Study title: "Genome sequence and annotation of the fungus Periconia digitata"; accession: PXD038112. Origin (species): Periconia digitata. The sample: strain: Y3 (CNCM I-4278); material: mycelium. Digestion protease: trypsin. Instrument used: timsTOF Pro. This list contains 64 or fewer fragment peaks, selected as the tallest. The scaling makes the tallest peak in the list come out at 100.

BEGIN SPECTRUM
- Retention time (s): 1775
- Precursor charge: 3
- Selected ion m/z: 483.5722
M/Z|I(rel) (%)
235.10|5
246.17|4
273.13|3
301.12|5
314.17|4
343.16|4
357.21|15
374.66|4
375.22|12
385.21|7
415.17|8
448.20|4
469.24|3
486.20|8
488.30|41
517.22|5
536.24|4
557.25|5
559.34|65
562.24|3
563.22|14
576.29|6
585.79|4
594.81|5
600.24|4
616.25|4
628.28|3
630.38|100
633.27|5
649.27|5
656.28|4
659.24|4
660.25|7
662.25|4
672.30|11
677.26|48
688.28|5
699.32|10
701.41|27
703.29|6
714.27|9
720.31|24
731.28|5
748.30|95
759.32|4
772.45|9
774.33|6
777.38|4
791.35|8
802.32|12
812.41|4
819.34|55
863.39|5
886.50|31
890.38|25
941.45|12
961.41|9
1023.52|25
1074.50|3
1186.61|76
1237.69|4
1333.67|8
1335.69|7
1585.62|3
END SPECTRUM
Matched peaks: {"375.22": "y3", "488.30": "y4", "559.34": "y5", "630.38": "y6", "701.41": "y7", "772.45": "y8", "886.50": "y9", "1186.61": "y11", "1333.67": "y12", "563.22": "b4", "677.26": "b5", "748.30": "b6", "374.66": "b6^2", "819.34": "b7", "890.38": "b8", "961.41": "b9", "1074.50": "b10", "357.21": "y3-H2O", "659.24": "b5-H2O", "731.28": "b6-NH3", "235.10": "a2", "649.27": "a5", "720.31": "a6", "791.35": "a7", "301.12": "internal-YH", "448.20": "internal-FYH", "486.20": "internal-YHNA"}
Best hit: DFYHNAAAALEVK
Certainty: 0.99
Competing matches: n/a
Theoretical neutral mass: 1447.7096 Da | Bonds covered: 9 of 12 | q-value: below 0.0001 | Organism: Periconia digitata | Residues the ladder does not order: Y3-H4, E11-K13